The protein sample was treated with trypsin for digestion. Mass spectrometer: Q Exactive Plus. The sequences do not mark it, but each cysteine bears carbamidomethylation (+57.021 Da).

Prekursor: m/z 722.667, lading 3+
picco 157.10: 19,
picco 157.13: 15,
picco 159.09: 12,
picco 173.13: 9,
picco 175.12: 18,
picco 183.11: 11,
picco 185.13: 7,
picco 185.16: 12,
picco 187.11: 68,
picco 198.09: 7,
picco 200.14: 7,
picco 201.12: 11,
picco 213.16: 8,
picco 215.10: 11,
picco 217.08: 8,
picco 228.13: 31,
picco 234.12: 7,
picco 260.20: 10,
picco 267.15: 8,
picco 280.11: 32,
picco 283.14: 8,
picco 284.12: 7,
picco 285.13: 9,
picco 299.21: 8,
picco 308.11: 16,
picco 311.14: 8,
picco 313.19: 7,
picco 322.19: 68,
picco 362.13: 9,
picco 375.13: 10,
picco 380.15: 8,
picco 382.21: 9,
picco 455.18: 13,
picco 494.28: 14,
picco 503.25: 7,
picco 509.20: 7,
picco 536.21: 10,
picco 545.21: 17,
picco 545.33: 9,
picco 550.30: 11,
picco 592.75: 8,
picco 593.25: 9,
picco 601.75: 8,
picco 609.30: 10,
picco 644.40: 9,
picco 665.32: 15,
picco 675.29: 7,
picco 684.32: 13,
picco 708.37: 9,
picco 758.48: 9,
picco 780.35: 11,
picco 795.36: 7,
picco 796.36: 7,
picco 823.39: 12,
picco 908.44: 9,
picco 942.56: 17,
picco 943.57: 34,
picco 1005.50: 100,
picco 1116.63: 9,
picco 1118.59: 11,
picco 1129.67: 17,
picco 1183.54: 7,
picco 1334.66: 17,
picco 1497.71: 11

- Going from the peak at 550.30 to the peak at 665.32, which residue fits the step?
  Delta = 115.02; match: aspartate (D) (residue mass 115.03).

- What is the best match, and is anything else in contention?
  DVCFFYSEIPKDDLDFR, probability 0.99

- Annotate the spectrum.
  175.12 is y1; 187.11 is a2; 215.10 is b2; 322.19 is y2; 375.13 is b3; 455.18 is int CFF; 503.25 is y8^2; 550.30 is y4; 665.32 is y5; 684.32 is int PKDDLD; 780.35 is y6; 908.44 is y7; 1005.50 is y8; 1118.59 is y9; 1334.66 is y11; 1497.71 is y12

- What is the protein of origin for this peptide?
  Uncharacterized protein (JEQ12_000629, A0A836AID1), residues 59 to 75.